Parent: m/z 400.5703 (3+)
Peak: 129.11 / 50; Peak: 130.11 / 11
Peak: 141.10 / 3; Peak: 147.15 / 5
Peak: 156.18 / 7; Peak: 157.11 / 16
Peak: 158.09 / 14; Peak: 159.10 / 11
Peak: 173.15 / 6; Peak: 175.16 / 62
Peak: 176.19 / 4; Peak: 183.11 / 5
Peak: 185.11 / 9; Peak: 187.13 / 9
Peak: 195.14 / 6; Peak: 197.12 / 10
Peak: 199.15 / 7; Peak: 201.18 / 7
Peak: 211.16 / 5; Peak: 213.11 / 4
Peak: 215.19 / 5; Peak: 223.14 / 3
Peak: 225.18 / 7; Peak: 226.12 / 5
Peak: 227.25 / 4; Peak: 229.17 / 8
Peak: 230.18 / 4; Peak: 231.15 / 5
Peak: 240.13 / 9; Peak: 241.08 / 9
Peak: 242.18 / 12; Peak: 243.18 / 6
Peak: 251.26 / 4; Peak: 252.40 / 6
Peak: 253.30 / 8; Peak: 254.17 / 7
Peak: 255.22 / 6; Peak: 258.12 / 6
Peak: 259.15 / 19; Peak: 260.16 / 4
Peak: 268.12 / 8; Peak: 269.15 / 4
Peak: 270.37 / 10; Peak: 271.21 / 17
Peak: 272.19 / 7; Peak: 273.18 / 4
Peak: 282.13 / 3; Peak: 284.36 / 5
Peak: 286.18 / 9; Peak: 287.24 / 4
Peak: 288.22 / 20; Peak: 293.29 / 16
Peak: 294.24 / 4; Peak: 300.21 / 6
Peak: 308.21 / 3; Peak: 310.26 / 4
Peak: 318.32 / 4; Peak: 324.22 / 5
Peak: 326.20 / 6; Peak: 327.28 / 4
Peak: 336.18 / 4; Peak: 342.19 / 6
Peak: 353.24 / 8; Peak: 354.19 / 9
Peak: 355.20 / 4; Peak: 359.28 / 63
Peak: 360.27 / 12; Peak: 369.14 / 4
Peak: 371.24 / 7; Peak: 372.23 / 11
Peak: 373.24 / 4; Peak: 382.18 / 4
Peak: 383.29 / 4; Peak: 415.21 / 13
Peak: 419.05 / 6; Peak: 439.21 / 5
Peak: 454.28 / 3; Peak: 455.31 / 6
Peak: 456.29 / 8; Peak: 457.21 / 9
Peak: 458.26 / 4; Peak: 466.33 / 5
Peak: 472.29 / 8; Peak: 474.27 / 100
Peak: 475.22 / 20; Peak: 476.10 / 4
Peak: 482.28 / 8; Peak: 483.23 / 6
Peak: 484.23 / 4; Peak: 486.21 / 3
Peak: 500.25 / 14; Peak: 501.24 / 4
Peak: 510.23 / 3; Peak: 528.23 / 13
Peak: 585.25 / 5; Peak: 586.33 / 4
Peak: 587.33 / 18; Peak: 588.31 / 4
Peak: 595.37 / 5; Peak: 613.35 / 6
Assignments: [(175.16, "y1 +R"), (288.22, "y2 +I"), (359.28, "y3 +A"), (474.27, "y4 +D"), (587.33, "y5 +I"), (415.21, "y7^2+ +EL"), (242.18, "b2 +LK"), (371.24, "b3 +E"), (500.25, "b4 +E"), (613.35, "b5 +L"), (157.11, "y1-H2O"), (271.21, "y2-NH3"), (456.29, "y4-H2O"), (353.24, "b3-H2O"), (354.19, "b3-NH3"), (472.29, "a4"), (457.21, "y4-NH3 or b8^2+"), (360.27, "y3 iso1"), (475.22, "y4 iso1"), (501.24, "b4 iso1"), (588.31, "y5 iso1")]
Top hit: LKEELIDAIR - 0.90
Modified residues: none
Mass error: -2.6 ppm
Matched intensity: 45%
Residues the ladder does not order: L1-K2

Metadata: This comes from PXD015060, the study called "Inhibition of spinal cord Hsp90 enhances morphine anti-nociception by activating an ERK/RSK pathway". The biological source of the sample is Mus musculus. Sample details: material: spinal cord lysate; extract: SDS-PAGE gel slice, in-gel trypsin digest. Instrument for these spectra: Orbitrap Fusion Lumos. Low-resolution MS/MS; allow 0.5 m/z on fragment masses.